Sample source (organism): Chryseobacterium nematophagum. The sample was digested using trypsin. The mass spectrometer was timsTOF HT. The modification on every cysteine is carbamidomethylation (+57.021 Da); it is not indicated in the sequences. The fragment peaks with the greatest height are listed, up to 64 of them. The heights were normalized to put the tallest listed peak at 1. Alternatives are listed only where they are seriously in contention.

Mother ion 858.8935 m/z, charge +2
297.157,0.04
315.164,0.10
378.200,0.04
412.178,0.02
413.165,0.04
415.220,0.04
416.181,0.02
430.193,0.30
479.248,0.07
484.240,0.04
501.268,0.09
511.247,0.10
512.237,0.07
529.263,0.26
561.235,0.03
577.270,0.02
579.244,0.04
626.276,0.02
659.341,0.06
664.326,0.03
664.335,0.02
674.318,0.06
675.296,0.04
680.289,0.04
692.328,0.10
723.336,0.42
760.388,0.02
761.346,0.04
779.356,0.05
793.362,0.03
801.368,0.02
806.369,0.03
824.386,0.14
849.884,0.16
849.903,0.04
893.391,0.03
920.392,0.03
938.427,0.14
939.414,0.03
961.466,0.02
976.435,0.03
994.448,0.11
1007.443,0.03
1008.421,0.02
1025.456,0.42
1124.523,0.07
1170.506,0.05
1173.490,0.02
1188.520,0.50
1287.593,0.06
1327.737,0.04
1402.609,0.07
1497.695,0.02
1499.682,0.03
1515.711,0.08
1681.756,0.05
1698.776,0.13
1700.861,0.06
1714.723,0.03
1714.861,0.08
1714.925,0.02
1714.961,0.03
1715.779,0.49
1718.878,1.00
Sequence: NSIDVYSNTPM[Oxidation]TGSSK
How sure: 99%
Formula: C70H113N19O29S
Calculated mass: 1715.7672 Da
Precursor error: +3.0 ppm
Intensity explained: 63%
Bond coverage: 11 of 15
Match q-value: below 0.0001
Measured neutral mass: 1715.772 Da
Residues whose order the peaks leave open: N1-S2, G13-K16
Assigned peaks:
* 297.16 = b3-H2O
* 315.16 = b3
* 378.20 = y4
* 412.18 = b4-H2O
* 413.17 = b4-NH3
* 415.22 = int. SIDV
* 430.19 = b4
* 479.25 = y5
* 501.27 = a5
* 511.25 = b5-H2O
* 512.24 = b5-NH3
* 529.26 = b5
* 626.28 = y6
* 659.34 = y7-CH4SO
* 664.34 = a6
* 674.32 = b6-H2O
* 675.30 = b6-NH3
* 692.33 = b6
* 723.34 = y7
* 760.39 = y8-CH4SO
* 761.35 = b7-H2O
* 779.36 = b7
* 793.36 = y15-NH3(2+)
* 806.37 = y8-H2O
* 824.39 = y8
* 849.88 = precursor-H2O(2+)
* 893.39 = b8
* 938.43 = y9
* 961.47 = y10-CH4SO
* 976.44 = b9-H2O
* 994.45 = b9
* 1007.44 = y10-H2O
* 1008.42 = y10-NH3
* 1025.46 = y10
* 1124.52 = y11-CH4SO
* 1170.51 = y11-H2O
* 1188.52 = y11
* 1287.59 = y12
* 1402.61 = y13
* 1497.70 = y14-H2O
* 1515.71 = y14